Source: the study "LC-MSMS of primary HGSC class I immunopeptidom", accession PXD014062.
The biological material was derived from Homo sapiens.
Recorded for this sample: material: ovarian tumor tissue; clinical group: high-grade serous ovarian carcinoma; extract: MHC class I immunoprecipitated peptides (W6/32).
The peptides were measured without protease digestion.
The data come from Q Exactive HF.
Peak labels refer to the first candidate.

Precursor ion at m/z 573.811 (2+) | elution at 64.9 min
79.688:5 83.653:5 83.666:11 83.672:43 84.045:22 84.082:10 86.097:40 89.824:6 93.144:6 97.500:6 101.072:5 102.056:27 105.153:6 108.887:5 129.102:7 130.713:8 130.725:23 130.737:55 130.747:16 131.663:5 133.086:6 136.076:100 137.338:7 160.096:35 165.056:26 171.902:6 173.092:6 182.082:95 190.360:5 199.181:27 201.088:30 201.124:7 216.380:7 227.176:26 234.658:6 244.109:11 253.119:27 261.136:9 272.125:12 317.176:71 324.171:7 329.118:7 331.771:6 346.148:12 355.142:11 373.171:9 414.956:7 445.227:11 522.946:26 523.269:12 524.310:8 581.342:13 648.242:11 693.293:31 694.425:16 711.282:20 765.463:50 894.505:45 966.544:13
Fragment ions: immonium Y (136.076) | y1 (182.082) | b7 (765.463) | b8 (894.505) | immonium L/I (86.097) | immonium E (102.056) | y2 (253.119) | immonium E-18 (84.045) | b6 (694.425) | b5 (581.342) | int. AEA (272.125) | immonium K-17 (84.082) | int. PLLAE (524.310) | immonium Q (101.072)
Suggested sequence: KQNPLLAEAY (confident)
PTMs: none; Molecular formula: C52H83N13O16; Explained intensity: 41%; Bond coverage: 5 of 9; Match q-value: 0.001; Source protein: UDP-N-acetylglucosamine--peptide N-acetylglucosaminyltransferase 110 kDa subunit (OGT, O15294); Position in protein: 83-92; Taxon: Homo sapiens; Precursor neutral mass: 1145.607 Da; Stretches of unproven order: K1-L5